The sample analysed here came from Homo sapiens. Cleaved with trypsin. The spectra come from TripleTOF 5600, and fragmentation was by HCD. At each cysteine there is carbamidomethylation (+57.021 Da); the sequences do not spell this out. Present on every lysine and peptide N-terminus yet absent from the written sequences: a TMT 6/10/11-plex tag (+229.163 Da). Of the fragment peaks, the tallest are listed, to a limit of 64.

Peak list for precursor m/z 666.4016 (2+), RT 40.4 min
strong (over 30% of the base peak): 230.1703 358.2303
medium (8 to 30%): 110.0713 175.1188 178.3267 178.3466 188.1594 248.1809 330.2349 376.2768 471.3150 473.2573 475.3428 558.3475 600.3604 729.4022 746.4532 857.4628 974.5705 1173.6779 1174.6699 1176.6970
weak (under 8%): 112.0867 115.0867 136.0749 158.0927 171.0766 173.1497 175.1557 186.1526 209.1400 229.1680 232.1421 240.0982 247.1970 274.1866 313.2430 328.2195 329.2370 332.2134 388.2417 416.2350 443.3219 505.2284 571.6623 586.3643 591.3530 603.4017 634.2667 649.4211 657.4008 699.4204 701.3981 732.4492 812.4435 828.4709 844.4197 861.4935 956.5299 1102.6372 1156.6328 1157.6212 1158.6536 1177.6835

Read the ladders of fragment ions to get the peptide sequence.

Since the precursor at m/z 666.4016 has charge 2+, its neutral mass is 1330.789 Da.

y series, read from the C-terminus, beginning at water plus a proton (19.018):
y1 376.2768: +357.2590 = K(+229.16)
y2 475.3428: +99.0660 = V
y3 603.4017: +128.0589 = Q
y4 732.4492: +129.0475 = E
y5 861.4935: +129.0443 = E
y6 974.5705: +113.0770 = L/I
Subtract the last y ion from the whole peptide (MH+): 357.23 = Q with the terminal +229.16

b ions in order from the N-terminus, measured from a proton (1.007):
b1 358.2303: +357.2230 = Q with the terminal +229.16
b2 471.3150: +113.0847 = L/I
b3 600.3604: +129.0454 = E
b4 729.4022: +129.0418 = E
b5 857.4628: +128.0606 = Q
b6 956.5299: +99.0671 = V
Delta (MH+ - H2O - last b): 357.26 = K(+229.16)

matched_peptide = QLEEQVK; calculated_mass = 1330.786 Da. Telling L from I takes more than these masses.

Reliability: firm
Annotated peaks:
m/z 230.1703: intact tag
m/z 358.2303: b1
m/z 376.2768: y1
m/z 729.4022: b4
m/z 330.2349: a1
m/z 600.3604: b3
m/z 857.4628: b5
m/z 471.3150: b2
m/z 974.5705: y6
m/z 475.3428: y2
m/z 603.4017: y3
m/z 861.4935: y5
m/z 956.5299: b6
m/z 657.4008: parent-H2O(2+)
m/z 732.4492: y4
m/z 443.3219: a2